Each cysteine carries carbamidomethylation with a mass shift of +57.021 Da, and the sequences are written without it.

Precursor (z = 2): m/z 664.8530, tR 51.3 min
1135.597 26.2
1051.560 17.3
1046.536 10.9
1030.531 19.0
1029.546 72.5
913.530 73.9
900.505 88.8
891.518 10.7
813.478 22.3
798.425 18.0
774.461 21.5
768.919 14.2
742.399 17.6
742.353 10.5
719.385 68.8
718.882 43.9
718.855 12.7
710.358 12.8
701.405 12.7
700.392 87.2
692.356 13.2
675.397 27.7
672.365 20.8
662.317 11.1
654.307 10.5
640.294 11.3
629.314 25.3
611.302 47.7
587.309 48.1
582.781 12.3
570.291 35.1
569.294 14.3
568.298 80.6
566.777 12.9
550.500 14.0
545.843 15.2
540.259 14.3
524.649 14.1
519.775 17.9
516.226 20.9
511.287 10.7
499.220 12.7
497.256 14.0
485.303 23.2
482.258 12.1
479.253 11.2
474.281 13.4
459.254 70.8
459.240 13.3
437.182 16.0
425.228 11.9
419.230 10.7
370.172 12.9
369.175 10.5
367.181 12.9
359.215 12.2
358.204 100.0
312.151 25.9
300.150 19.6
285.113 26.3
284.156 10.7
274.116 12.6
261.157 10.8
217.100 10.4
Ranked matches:
- ADLESLLQTPGGK [0.99]
Modified residues: none
Elemental formula: C57H97N15O21
Calculated monoisotopic mass: 1327.6983 Da
Precursor mass error: -5.2 ppm
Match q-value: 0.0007
Source protein: Condensin-2 complex subunit G2 (NCAPG2, Q86XI2)
Protein's organism: Homo sapiens
Precursor neutral mass: 1327.691 Da
Fragment annotation: 358.204 = y4, 900.505 = y9, 700.392 = y7, 1029.546 = y10, 459.254 = y5, 587.309 = y6, 611.302 = b6-H2O, 570.291 = y6-NH3, 629.314 = b6, 813.478 = y8, 516.226 = b5, 300.150 = b3, 742.399 = b7, 569.294 = y6-H2O, 261.157 = y3

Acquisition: Derived from Homo sapiens. The study asks which C-terminal tail residues of glucagon-family class B1 GPCRs (GCGR, GIPR, GLP-1R) become phosphorylated after agonist stimulation. In this bottom-up dataset, HEK293-derived cells transiently expressing FLAG-tagged GCGR or GIPR were stimulated for 10 min with 1 µM native peptide agonist or DMSO vehicle. In a further GCGR experiment, cells were treated with a biotinylated agonist or antagonist and the receptor was enriched on streptavidin. Receptors were immunoprecipitated or enriched and digested with trypsin for phosphopeptide quantification. Conditions of this sample: strain: FreeStyle 293-F; material: cells; treatment: GIP (1-42); dose: 1 µM; time: 10 min. Digestion of the proteins employed trypsin.